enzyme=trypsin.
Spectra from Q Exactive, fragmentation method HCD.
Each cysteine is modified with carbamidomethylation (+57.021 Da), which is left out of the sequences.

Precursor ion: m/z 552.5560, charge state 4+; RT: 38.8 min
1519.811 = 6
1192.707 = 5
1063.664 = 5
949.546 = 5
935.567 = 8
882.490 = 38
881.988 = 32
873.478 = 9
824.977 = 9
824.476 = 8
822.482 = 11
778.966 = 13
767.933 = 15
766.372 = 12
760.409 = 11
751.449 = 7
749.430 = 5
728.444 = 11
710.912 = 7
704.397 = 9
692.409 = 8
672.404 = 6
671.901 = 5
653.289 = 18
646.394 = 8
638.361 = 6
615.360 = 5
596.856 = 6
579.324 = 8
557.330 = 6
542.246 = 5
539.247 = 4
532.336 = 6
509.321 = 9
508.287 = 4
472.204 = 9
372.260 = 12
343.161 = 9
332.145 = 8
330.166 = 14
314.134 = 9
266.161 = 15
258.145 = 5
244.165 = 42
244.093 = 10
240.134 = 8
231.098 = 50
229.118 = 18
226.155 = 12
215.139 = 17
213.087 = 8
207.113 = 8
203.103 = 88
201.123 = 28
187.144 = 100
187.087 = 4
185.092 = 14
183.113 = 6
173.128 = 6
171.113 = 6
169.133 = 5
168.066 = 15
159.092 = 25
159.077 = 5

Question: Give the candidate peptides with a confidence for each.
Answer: TETIDLNEVEKLALEHKPK (high)

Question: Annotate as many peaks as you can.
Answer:
* 187.14 = internal TI-CO
* 201.12 = internal ID-CO
* 203.10 = a(2)
* 213.09 = b(2)-H2O
* 215.14 = internal TI
* 226.16 = y(2)-H2O
* 229.12 = internal ID
* 231.10 = b(2)
* 240.13 = internal EK-H2O
* 244.09 = internal NE
* 244.17 = y(2)
* 258.15 = internal EK
* 266.16 = internal HK
* 314.13 = b(3)-H2O
* 330.17 = internal TID
* 332.15 = b(3)
* 343.16 = internal DLN
* 372.26 = y(3)
* 472.20 = internal DLNE
* 508.29 = internal LEHK
* 509.32 = y(4)
* 532.34 = y(9)^2+
* 542.25 = b(5)-H2O
* 596.86 = y(10)^2+
* 638.36 = y(5)
* 646.39 = y(11)^2+
* 710.91 = y(12)^2+
* 751.45 = y(6)
* 767.93 = y(13)^2+
* 822.48 = y(7)
* 824.48 = y(14)^2+
* 824.98 = y(14)^2+ isotope
* 873.48 = y(15)-NH3^2+
* 881.99 = y(15)^2+
* 882.49 = y(15)^2+ isotope
* 935.57 = y(8)
* 1063.66 = y(9)
* 1192.71 = y(10)

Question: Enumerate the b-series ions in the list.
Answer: b2 and b3.

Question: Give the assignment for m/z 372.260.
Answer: The peak at m/z 372.260 is y(3): the last 3 residues (KPK), charge 1+.

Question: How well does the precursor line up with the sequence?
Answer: The error is +4.7 ppm, given a calculated m/z of 552.5534.